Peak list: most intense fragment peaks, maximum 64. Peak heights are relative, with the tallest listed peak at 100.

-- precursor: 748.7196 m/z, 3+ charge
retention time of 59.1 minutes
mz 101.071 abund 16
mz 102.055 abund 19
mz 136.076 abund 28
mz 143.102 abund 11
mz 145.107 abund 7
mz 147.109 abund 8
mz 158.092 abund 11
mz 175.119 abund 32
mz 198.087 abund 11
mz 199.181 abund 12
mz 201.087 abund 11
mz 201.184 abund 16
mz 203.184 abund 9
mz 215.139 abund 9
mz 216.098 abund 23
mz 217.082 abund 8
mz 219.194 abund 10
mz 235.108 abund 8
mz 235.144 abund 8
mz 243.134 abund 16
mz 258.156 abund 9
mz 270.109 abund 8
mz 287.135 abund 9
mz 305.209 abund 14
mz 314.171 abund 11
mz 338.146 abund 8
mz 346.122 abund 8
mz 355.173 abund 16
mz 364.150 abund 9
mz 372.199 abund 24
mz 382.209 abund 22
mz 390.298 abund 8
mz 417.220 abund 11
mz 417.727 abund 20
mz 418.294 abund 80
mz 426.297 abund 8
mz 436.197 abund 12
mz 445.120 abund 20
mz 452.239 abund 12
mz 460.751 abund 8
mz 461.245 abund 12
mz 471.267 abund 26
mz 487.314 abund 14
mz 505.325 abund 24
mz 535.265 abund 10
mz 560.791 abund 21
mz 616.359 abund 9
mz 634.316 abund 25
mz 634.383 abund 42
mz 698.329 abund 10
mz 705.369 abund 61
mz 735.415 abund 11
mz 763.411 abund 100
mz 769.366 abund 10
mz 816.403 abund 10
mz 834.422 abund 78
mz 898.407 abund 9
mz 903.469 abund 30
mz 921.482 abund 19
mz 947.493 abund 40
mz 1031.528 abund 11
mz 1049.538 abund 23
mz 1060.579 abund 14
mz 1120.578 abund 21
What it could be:
1) (itraq8)-LSEEASQALIEAYVNM(ox)R | very strong
Modifications: an iTRAQ 8-plex tag on the N-terminus and oxidation on M16
Elemental formula: C89[13C]7H158N25[15N]O33S
Mass error: -1.8 ppm
Explained intensity: 67%
Bond coverage: 12 of 16
Protein: DNA replication licensing factor MCM4 (Mcm4, A6JSR9)
Residues whose order the peaks leave open: A5-S6, N15-M16
Peaks accounted for:
101.071: immonium Q
102.055: immonium E
136.076: immonium Y
158.092: y1-NH3
175.119: y1
198.087: int. SQ-H2O
201.087: int. EA
215.139: int. IE-CO
216.098: int. SQ
217.082: int. SE
235.108: int. AY
243.134: int. IE
258.156: y2-CH4SO
287.135: int. ASQ
305.209: tag ion
314.171: int. IEA
346.122: int. SEE
364.150: int. EAY
372.199: y3-CH4SO
390.298: a1
418.294: b1
436.197: y3
471.267: y4-CH4SO
487.314: b2-H2O
505.325: b2
535.265: y4
616.359: b3-H2O
698.329: y5
705.369: y6-CH4SO
735.415: a4
763.411: b4
769.366: y6
898.407: y7
903.469: b6-H2O
921.482: b6
947.493: y8-CH4SO
1031.528: b7-H2O
1049.538: b7
1060.579: y9-CH4SO
1120.578: b8

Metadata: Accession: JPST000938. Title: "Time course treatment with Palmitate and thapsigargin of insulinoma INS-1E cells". This sample is of Rattus rattus origin. Conditions of this sample: material: INS-1E insulinoma cells; strain: INS-1E. The peptides come from proteins digested with trypsin. Mass spectrometer: LTQ Orbitrap Velos. Fragmentation method: HCD.